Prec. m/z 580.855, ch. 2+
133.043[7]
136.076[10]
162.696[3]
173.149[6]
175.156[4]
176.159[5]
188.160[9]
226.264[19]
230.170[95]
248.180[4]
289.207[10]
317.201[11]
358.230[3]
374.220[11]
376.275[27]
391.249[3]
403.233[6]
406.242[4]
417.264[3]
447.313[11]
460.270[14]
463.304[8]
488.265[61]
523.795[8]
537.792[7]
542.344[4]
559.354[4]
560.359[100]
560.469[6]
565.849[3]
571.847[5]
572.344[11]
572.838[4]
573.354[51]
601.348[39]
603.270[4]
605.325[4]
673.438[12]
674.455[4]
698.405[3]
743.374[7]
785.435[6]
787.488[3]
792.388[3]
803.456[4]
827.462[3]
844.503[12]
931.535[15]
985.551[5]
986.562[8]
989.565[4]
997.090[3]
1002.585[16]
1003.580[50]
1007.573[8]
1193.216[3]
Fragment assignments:
376.28 y1 +K(tmt)
463.30 y2 +S
560.36 y3 +P
673.44 y4 +L
787.49 y5 +N
844.50 y6 +G
317.20 b1 +(tmt)-S
374.22 b2 +G
488.27 b3 +N
601.35 b4 +L
698.41 b5 +P
785.44 b6 +S
542.34 y3-H2O
289.21 a1
460.27 a3
573.35 a4
571.85 prec-H2O(2+)
572.34 prec-NH3(2+)
230.17 cleaved tag
First choice: (tmt)-SGNLPSK(tmt), very high
Explained intensity: 65%; Bond coverage: 6 of 6; Observed mass: 1159.695 Da; Stretches of unproven order: none

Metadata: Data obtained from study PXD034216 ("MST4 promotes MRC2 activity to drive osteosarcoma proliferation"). The sample material stems from Homo sapiens. Recorded for this sample: strain: SaOS-2; material: osteosarcoma cells; tmt mix: MST4 overexpression and empty vector control, three replicates each. The digestion used trypsin. Instrument used: Orbitrap Fusion. Fragmentation used: HCD.